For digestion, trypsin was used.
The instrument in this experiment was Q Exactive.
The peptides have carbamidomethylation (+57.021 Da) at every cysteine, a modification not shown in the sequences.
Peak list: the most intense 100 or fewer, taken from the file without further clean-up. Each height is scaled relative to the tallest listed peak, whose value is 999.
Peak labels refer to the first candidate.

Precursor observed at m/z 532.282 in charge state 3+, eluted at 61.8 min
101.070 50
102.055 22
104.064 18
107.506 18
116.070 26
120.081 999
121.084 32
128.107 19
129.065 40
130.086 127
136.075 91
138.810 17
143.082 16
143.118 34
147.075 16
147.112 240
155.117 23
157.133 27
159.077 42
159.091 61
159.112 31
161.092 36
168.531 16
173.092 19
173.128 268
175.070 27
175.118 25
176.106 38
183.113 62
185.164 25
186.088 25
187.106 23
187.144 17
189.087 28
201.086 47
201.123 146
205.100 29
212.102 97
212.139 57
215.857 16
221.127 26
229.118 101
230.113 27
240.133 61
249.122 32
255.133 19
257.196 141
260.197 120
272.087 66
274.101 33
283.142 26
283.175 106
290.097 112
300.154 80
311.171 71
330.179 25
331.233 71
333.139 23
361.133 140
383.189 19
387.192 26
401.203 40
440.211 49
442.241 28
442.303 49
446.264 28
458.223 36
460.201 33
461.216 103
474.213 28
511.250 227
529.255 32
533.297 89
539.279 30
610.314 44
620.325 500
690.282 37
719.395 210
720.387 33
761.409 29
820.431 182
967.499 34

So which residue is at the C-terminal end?
Lysine, symbol K.

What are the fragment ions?
* 147.112 = y1 +K
* 260.197 = y2 +L
* 331.233 = y3 +A
* 446.264 = y4 +D
* 620.325 = y6 +SS
* 719.395 = y7 +V
* 820.431 = y8 +T
* 967.499 = y9 +F
* 129.065 = b2 +AG
* 230.113 = b3 +T
* 458.223 = b5 +VE
* 529.255 = b6 +A
* 130.086 = y1-NH3
* 212.102 = b3-H2O
* 311.171 = b4-H2O
* 440.211 = b5-H2O
* 511.250 = b6-H2O
* 610.314 = b7-H2O
* 101.070 = a2
* 147.075 = internal SS-CO
* 159.077 = internal GT
* 159.112 = internal VS-CO
* 173.092 = internal EA-CO
* 173.128 = internal TV-CO
* 175.070 = internal SS
* 183.113 = internal TV-H2O
* 187.106 = internal VS
* 201.086 = internal EA
* 201.123 = internal TV
* 221.127 = internal FT-CO
* 229.118 = internal VE
* 249.122 = internal FT
* 272.087 = internal SSD-H2O
* 274.101 = internal SDA
* 290.097 = internal SSD
* 300.154 = internal VEA
* 361.133 = internal SSDA
* 401.203 = internal TVEA
* 102.055 = imm E
* 120.081 = imm F
* 121.084 = imm F iso1

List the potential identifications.
AGTVEAVFTVSSDALK (prob. 99%)

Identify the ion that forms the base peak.
Peak at m/z 120.081, assigned imm F: the immonium ion of phenylalanine.